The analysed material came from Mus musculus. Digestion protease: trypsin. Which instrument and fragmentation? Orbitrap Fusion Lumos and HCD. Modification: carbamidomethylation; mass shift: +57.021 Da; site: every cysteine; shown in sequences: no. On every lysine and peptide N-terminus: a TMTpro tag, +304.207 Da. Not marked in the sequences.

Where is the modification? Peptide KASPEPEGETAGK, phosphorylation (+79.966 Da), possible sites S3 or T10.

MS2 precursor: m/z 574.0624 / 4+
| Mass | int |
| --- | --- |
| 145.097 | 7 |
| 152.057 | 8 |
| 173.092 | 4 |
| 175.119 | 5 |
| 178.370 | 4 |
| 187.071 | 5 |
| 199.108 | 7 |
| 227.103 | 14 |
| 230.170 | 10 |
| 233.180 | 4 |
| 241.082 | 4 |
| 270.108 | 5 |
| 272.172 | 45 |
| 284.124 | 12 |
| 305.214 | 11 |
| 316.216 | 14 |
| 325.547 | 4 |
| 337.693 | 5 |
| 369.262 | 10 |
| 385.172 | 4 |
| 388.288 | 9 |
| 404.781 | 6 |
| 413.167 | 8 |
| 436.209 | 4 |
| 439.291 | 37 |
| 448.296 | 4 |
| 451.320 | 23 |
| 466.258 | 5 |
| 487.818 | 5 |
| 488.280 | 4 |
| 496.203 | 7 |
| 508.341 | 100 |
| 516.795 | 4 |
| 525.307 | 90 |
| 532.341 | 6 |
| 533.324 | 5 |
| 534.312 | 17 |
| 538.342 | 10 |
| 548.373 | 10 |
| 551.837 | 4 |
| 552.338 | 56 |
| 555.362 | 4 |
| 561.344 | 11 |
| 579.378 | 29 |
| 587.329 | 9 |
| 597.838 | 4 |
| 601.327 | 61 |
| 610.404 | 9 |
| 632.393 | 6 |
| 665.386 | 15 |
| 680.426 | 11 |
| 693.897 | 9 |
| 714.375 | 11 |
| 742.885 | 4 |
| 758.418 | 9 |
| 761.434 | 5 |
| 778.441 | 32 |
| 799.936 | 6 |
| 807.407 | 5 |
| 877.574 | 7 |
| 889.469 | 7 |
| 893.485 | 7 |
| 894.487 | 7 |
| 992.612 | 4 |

Agreement with b5++ at 601.327, y4 at 680.426 and b7++ at 714.375 is found for S3 but not for T10. The modification lies on S3, hence KAS(+79.97)PEPEGETAGK.

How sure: 99%
Interpreted peaks: 508.341 y2, 601.327 b5++, 552.338 b5-H3PO4++, 439.291 b3-H3PO4++, 579.378 y3, 451.320 y1, 665.386 b7-H3PO4++, 227.103 int. PE, 284.124 int. PEG, 305.214 cleaved tag, 714.375 b7++, 680.426 y4, 369.262 b1++, 693.897 b8-H3PO4++, 758.418 b9-H3PO4++, 413.167 int. EPEG, 199.108 int. PE-CO, 145.097 int. TA-CO, 877.574 b3-H3PO4, 404.781 b2++, 487.818 b4-H3PO4++, 187.071 int. EG, 807.407 b9++, 173.092 int. TA, 742.885 b8++, 488.280 b3++